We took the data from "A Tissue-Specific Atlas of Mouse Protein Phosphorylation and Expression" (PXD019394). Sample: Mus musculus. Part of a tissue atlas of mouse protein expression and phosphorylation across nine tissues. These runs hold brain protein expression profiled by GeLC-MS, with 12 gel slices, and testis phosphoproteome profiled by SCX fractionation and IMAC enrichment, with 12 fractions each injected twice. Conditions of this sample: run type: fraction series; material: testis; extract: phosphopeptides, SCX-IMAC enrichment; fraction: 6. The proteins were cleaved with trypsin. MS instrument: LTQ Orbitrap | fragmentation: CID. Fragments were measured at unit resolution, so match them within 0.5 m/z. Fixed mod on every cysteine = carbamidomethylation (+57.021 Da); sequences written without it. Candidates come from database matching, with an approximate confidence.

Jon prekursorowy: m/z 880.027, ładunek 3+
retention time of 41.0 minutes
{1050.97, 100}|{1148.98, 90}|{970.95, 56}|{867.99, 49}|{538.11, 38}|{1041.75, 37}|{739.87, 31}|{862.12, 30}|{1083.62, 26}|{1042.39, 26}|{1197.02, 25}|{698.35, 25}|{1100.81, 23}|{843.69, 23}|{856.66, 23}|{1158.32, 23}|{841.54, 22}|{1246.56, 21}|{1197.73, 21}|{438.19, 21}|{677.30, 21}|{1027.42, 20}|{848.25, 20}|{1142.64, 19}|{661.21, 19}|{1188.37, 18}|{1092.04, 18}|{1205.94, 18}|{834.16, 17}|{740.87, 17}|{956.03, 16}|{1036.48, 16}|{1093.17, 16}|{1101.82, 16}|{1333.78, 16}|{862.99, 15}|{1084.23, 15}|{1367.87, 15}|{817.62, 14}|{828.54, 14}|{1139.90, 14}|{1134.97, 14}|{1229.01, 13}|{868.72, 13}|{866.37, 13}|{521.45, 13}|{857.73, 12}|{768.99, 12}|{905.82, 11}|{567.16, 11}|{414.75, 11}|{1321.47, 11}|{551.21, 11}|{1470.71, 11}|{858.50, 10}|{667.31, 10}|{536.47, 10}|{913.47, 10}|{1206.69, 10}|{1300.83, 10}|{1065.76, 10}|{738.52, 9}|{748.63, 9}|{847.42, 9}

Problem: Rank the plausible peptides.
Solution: NLNPVCGTDMNTYSNECTLCM[Oxidation]K 0.99

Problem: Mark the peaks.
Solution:
414.75 → y(6)++
538.11 → b(5)+
567.16 → y(4)+
661.21 → y(10)++
698.35 → b(6)+
768.99 → y(12)++
834.16 → y(13)++
841.54 → b(15)++
905.82 → b(16)++
970.95 → y(16)++
1027.42 → b(18)-H2O++
1036.48 → b(18)++
1041.75 → y(17)-H2O++
1050.97 → y(17)++
1100.81 → y(18)++
1148.98 → y(19)++
1158.32 → y(9)+
1205.94 → y(20)++
1246.56 → b(21)++
1321.47 → y(10)+

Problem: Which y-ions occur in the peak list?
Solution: y4, y6, y9, y10, y12, y13, y16, y17, y18, y19 and y20.

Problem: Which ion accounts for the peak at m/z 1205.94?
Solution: m/z 1205.94 = y(20)++; the last 20 residues (NPVCGTDMNTYSNECTLCMK), charge 2+.

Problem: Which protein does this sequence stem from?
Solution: Serine protease inhibitor Kazal-type 2 (Spink2, Q8BMY7), residues 49 to 70.

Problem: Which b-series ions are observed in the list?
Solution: b5, b6, b15, b16, b18 and b21.